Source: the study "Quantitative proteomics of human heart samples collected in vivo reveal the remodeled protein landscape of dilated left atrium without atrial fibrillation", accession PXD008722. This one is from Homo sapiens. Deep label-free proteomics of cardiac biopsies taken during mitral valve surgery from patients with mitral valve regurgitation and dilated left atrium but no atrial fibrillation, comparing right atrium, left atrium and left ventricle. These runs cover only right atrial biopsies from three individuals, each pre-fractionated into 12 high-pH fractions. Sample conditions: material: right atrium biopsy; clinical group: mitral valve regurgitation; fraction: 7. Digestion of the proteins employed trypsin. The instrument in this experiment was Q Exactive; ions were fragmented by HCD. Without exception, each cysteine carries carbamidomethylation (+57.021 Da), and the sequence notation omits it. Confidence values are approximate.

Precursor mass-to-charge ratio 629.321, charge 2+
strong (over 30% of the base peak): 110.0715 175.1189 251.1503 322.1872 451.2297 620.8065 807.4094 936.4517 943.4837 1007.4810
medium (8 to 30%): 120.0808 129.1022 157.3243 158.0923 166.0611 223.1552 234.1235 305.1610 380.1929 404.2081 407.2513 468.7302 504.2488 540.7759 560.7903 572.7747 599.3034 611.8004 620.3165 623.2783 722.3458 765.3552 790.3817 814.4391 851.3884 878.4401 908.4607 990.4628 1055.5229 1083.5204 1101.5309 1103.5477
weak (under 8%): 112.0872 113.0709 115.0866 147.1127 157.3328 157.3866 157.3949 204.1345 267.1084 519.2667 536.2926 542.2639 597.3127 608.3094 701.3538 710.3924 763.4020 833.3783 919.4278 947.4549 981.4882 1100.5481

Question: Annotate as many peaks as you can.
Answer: {"175.1189": "y1", "322.1872": "y2", "451.2297": "y3", "623.2783": "y5", "722.3458": "y6", "851.3884": "y7", "1007.4810": "y8", "504.2488": "y8^2", "560.7903": "y9^2", "251.1503": "b2", "407.2513": "b3", "536.2926": "b4", "807.4094": "b7", "404.2081": "b7^2", "936.4517": "b8", "468.7302": "b8^2", "1083.5204": "b9", "542.2639": "b9^2", "158.0923": "y1-NH3", "305.1610": "y2-NH3", "833.3783": "y7-H2O", "990.4628": "y8-NH3", "1103.5477": "y9-NH3", "519.2667": "b4-NH3", "790.3817": "b7-NH3", "919.4278": "b8-NH3", "223.1552": "a2", "908.4607": "a8", "1055.5229": "a9", "620.3165": "precursor-H2O^2", "620.8065": "precursor-NH3^2", "110.0715": "Imm-H", "112.0872": "Imm-R-NH3", "120.0808": "Imm-F"}

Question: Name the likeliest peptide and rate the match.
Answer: HLREVGDEFR
ID confidence: 99%

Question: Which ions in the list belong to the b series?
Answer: b2, b3, b4, b7, b8 and b9.

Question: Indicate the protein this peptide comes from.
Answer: GDP-fucose protein O-fucosyltransferase 2 (POFUT2, Q9Y2G5), residues 245 to 254.

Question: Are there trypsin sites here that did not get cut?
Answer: Missed after R3; count 1.